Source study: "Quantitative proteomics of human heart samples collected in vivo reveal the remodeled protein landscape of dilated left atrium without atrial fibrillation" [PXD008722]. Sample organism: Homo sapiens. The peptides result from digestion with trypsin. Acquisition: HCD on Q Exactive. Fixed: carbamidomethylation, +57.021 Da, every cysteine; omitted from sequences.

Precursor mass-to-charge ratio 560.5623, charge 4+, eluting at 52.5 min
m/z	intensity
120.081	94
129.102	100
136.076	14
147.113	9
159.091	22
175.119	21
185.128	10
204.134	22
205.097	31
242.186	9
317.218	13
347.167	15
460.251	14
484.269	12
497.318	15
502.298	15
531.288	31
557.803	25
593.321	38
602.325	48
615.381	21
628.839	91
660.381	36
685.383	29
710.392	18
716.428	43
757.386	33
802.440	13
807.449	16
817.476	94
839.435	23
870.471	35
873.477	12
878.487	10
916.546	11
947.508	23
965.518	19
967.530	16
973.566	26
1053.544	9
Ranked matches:
1) IKWAEELIAAFKEHQQLGK	99%
Formula: C104H163N27O28 | Monoisotopic mass: 2238.2161 Da | Error: +1.8 ppm | Explained intensity: 53% | Backbone bonds with an ion: 12 of 18 | Source protein: Citramalyl-CoA lyase, mitochondrial (CLYBL, Q8N0X4) | Taxon: Homo sapiens | Precursor neutral mass: 2238.220 Da | Residues the ladder does not order: I1-K2, W3-E6, H14-Q16
What each peak is:
  120.081 imm F
  129.102 y1-H2O
  147.113 y1
  159.091 imm W
  185.128 IA internal
  204.134 y2
  242.186 b2
  317.218 y3
  484.269 y8^2
  557.803 y9^2
  593.321 y10^2
  628.839 y11^2
  685.383 y12^2
  710.392 y6
  757.386 b6
  839.435 y7
  870.471 b7
  967.530 y8